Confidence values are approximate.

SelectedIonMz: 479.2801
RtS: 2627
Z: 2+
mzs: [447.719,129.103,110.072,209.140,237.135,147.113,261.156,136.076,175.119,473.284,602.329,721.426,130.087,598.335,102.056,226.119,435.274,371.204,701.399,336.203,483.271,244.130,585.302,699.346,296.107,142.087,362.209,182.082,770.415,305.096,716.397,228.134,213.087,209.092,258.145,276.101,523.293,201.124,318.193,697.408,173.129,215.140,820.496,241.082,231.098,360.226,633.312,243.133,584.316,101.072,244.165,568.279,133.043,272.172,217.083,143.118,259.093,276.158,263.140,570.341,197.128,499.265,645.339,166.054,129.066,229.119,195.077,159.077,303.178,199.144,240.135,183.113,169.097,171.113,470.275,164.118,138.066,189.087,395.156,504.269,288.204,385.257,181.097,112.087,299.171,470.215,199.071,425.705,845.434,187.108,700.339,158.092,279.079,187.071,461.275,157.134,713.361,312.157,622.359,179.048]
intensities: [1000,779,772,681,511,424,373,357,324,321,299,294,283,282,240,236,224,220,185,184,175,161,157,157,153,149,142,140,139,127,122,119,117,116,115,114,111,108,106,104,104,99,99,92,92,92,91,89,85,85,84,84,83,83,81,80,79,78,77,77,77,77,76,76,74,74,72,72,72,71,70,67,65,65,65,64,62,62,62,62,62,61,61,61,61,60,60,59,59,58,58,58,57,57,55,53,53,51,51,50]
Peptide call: HVVVYVNK
ID confidence: 99%
Modifications: none
Elemental formula: C45H72N12O11
Theoretical neutral mass: 956.5444 Da
Error: +1.4 ppm
Matched intensity: 42%
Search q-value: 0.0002
Order taken from the database: none
Assigned peaks: 110.072: Imm-H, 129.103: y1-H2O, 130.087: y1-NH3, 136.076: Imm-Y, 147.113: y1, 209.140: a2, 237.135: b2, 244.130: y2-NH3, 261.156: y2, 318.193: b3-H2O, 336.203: b3, 360.226: y3, 362.209: int(VVY), 435.274: b4, 461.275: int(VVVY), 470.275: p-H2O^2, 523.293: y4, 570.341: a5, 598.335: b5, 622.359: y5, 697.408: b6, 721.426: y6, 820.496: y7

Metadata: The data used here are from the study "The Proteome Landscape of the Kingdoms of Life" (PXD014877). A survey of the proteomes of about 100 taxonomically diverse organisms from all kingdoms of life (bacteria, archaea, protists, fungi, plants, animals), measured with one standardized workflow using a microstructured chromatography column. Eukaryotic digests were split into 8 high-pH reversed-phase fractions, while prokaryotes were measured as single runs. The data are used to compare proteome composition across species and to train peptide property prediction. Experimental condition: organism: Gallus gallus; fraction: high-pH fraction 7. Cleaved with trypsin. Tandem mass spectra were obtained on Q Exactive by means of HCD fragmentation.